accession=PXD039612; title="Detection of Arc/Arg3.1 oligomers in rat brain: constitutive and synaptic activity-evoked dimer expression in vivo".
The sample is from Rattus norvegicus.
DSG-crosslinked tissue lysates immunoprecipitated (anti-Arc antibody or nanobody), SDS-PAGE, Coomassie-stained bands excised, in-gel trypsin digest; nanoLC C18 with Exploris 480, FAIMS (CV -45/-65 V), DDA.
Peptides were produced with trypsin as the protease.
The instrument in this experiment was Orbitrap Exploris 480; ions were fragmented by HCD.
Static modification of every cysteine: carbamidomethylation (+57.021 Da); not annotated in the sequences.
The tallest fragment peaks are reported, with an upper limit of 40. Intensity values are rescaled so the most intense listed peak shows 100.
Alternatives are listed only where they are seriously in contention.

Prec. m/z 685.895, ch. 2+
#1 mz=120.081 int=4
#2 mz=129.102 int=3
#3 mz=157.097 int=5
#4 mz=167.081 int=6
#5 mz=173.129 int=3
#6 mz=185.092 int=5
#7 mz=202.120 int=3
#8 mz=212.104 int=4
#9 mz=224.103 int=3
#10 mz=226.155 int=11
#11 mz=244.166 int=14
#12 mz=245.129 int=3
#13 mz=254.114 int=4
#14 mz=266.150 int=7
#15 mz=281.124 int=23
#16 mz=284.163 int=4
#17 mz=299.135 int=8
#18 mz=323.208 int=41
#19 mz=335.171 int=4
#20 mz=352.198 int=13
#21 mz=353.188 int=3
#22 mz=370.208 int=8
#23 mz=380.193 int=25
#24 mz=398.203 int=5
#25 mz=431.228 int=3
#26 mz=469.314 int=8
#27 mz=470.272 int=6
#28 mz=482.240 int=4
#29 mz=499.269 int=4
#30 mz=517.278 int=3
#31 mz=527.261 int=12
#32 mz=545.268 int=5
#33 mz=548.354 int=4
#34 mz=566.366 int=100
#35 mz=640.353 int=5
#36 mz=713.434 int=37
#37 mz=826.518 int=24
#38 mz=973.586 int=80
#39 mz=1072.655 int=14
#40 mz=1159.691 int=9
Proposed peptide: GGPSVFIFPPKPK (prob. 0.99)
PTMs: none | Molecular formula: C68H103N15O15 | Matched intensity: 87% | Bonds covered: 8 of 12 | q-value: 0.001 | Neutral mass: 1369.775 Da | Termini: one end was not made by the enzyme
Assigned peaks:
mz,ion
566.366,y5
973.586,y8
323.208,internal-PPK
713.434,y6
380.193,b5-H2O
826.518,y7
281.124,b4-H2O
244.166,y2
1072.655,y9
527.261,b6-H2O
226.155,y2-H2O
1159.691,y10
469.314,y4
299.135,b4
370.208,a5
167.081,internal-PS-H2O
545.268,b6
398.203,b5
157.097,internal-PS-CO
185.092,internal-PS
120.081,Imm-F
212.104,b3
517.278,a6
431.228,internal-PSVF
245.129,internal-FP
129.102,y1-H2O